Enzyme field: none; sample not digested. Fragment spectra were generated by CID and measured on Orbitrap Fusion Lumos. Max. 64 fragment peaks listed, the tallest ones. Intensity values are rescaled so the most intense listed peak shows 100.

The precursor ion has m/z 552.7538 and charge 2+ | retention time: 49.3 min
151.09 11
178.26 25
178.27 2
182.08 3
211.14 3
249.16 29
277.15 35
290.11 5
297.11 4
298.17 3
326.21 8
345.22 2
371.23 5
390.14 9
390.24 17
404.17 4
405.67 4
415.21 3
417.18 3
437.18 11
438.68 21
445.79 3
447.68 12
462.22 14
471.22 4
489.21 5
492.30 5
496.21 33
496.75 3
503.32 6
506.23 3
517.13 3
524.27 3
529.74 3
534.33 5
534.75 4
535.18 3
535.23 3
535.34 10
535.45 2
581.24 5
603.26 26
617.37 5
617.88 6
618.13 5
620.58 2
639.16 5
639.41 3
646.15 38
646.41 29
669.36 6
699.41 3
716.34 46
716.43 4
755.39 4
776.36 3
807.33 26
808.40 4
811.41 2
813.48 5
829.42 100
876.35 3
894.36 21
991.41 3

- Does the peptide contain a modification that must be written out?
  None.

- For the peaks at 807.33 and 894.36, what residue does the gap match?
  Measured gap 87.03 versus residue mass 87.03: a match to serine (S).

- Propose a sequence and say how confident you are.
  LPSPEFHDY
Confidence: 99%

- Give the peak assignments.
  182.08  y1
211.14  b2
297.11  y2
298.17  b3
404.17  y6^2
438.68  y7-H2O^2
447.68  y7^2
462.22  b8^2
496.21  y8^2
524.27  b5
581.24  y4
807.33  y6
808.40  b7
876.35  y7-H2O
894.36  y7
991.41  y8
Another precursor seems to contribute: IYIINVHSM(ox) (2+, m/z 553.29): b2 277.15, y3 390.14, b3 390.24, y4 489.21, b4 503.32, y5 603.26, b5 617.37, y6 716.34, b6 716.43, y7 829.42